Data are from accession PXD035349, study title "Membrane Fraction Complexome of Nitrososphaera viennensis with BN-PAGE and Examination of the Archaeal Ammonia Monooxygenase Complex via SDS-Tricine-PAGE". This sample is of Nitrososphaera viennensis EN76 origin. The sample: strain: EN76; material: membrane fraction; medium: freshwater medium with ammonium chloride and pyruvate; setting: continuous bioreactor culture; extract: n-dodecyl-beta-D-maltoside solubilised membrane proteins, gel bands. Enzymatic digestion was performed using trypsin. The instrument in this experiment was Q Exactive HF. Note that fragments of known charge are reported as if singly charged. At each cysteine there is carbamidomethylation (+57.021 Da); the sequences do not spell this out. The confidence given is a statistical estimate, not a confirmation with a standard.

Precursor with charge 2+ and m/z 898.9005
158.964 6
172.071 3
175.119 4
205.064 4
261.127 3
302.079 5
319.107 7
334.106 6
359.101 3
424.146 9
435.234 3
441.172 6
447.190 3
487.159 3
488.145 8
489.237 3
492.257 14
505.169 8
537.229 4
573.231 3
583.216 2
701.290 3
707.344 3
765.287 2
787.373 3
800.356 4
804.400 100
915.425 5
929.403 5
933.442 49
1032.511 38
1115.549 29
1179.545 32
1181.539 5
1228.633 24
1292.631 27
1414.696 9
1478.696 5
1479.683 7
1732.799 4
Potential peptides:
1. GNM(+15.99)GEIM(+15.99)VEPSQGPYR: 99%
Mods: oxidation on M3 and oxidation on M7
Molecular formula: C74H117N21O27S2
Monoisotopic mass: 1795.7869 Da
Matched intensity: 91%
Backbone bonds with an ion: 11 of 15
Taxon: Nitrososphaera viennensis
Order taken from the database: G1-N2, G4-E5, S11-Q12, P14-Y15
Peak annotations:
b2: 172.071
y1: 175.119
internal-M(+15.99)G: 205.064
internal-IM(+15.99): 261.127
b3-NH3: 302.079
b3: 319.107
internal-M(+15.99)GE: 334.106
b4-NH3: 359.101
y3: 435.234
b5-CH4SO: 441.172
internal-M(+15.99)GEI: 447.190
b5-H2O: 487.159
b5-NH3: 488.145
internal-EIM(+15.99)V: 489.237
y4: 492.257
b5: 505.169
b7-CH4SO: 701.290
y6: 707.344
b7: 765.287
y7-NH3: 787.373
b8-CH4SO: 800.356
y7: 804.400
y8-H2O: 915.425
b9-CH4SO: 929.403
y8: 933.442
y9: 1032.511
y10-CH4SO: 1115.549
y10: 1179.545
y11-CH4SO: 1228.633
y11: 1292.631
y13-CH4SO: 1414.696
y13: 1478.696